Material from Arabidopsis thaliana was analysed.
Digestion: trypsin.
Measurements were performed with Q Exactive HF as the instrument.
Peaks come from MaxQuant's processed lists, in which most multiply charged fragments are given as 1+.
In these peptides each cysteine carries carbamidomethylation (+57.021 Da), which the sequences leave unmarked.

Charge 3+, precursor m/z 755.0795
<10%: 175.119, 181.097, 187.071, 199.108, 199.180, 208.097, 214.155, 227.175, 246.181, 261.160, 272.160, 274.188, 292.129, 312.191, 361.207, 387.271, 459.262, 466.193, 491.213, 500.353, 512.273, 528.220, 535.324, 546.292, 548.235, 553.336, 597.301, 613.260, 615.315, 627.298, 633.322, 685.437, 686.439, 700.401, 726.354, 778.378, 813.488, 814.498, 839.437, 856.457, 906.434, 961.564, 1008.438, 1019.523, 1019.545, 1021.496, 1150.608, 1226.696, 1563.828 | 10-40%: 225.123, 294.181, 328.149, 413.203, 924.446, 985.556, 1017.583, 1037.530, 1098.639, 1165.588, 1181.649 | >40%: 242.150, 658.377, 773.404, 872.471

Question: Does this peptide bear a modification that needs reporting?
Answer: No, none to report.

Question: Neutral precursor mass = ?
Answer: It comes to 2262.217 Da, via (m/z − 1.00728) × 3.

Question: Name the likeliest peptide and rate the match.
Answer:
1. LQPTIFSSYQLLVDPSLDVK - 99%

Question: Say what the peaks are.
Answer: y6 (658.377) | y8 (872.471) | y7 (773.404) | b2 (242.150) | y9 (985.556) | b9 (1037.530) | y10 (1098.639) | int. DPSL (413.203) | b2-NH3 (225.123) | b10 (1165.588) | int. PTI-H2O (294.181) | y3 (361.207) | y5-H2O++ (272.160) | int. YQ (292.129) | b6 (700.401) | y2 (246.181) | int. PTI (312.191) | int. PT-H2O (181.097) | int. PT (199.108) | b8-H2O (856.457) | int. PTIF (459.262) | b5-H2O (535.324) | int. PSLDV (512.273) | b5 (553.336) | int. PTIFS (546.292) | b9-H2O (1019.523) | int. IF (261.160) | y11 (1226.696) | int. PTIFSS (633.322) | int. SSYQ (466.193) | y14 (1563.828) | a2 (214.155) | int. LL (227.175) | int. LL-CO (199.180)